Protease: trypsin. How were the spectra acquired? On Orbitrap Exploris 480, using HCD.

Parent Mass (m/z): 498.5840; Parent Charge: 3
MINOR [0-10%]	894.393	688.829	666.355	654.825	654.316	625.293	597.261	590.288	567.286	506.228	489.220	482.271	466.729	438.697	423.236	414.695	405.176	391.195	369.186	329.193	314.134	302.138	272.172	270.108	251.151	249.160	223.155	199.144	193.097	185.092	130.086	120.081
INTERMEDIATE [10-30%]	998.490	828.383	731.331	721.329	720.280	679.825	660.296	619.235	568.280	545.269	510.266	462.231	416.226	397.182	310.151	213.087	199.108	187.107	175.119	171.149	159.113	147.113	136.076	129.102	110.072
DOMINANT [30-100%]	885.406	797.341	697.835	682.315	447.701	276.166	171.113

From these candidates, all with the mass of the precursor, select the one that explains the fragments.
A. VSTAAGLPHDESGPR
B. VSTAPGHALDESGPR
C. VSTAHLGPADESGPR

C, which is VSTAHLGPADESGPR. A count of matched b and y ions gives 13 for A, 10 for B and 16 for C.

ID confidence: 0.99
Fragment assignments: 175.119 (y_1) | 272.172 (y_2) | 329.193 (y_3) | 416.226 (y_4) | 545.269 (y_5) | 660.296 (y_6) | 731.331 (y_7) | 828.383 (y_8) | 414.695 (y_8^2) | 885.406 (y_9) | 998.490 (y_10) | 568.280 (y_11^2) | 654.316 (y_13^2) | 697.835 (y_14^2) | 187.107 (b_2) | 666.355 (b_7) | 688.829 (y_14-H2O^2) | 159.113 (a_2) | 310.151 (int(TAH)) | 397.182 (int(STAH)) | 423.236 (int(TAHL)) | 110.072 (Imm-H)